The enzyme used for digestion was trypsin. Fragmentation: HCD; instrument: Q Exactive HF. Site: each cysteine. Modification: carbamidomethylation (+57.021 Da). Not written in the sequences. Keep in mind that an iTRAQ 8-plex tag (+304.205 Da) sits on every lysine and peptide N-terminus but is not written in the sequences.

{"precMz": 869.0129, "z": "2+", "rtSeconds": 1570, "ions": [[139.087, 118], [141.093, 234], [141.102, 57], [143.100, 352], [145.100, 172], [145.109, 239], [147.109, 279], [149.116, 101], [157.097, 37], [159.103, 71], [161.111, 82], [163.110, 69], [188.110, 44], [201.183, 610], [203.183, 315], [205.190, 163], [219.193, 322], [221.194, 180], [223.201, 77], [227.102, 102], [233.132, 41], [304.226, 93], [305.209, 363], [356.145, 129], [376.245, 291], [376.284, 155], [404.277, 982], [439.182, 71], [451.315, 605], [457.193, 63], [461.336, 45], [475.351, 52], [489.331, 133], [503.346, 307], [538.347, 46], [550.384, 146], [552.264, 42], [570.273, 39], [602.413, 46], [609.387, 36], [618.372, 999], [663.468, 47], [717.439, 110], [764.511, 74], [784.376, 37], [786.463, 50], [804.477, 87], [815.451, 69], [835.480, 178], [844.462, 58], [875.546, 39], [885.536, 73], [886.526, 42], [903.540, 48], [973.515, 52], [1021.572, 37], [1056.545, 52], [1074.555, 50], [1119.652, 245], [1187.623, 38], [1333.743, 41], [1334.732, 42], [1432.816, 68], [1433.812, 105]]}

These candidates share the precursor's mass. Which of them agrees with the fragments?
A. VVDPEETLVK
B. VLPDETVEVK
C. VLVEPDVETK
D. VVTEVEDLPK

Answer: A
Counting the matched b and y ions gives 13 for A, 5 for B, 3 for C and 4 for D.

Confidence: 99%
What each peak is: {"cleaved tag": 305.209, "int PEE": 356.145, "a1": 376.284, "b1": 404.277, "y1": 451.315, "int PEET": 457.193, "a2": 475.351, "b2": 503.346, "y2": 550.384, "int PEETL": 570.273, "b3": 618.372, "y3": 663.468, "y4": 764.511, "b5": 844.462, "y5-H2O": 875.546, "b6": 973.515, "b7-H2O": 1056.545, "b7": 1074.555, "y7": 1119.652, "b8": 1187.623, "y9": 1333.743}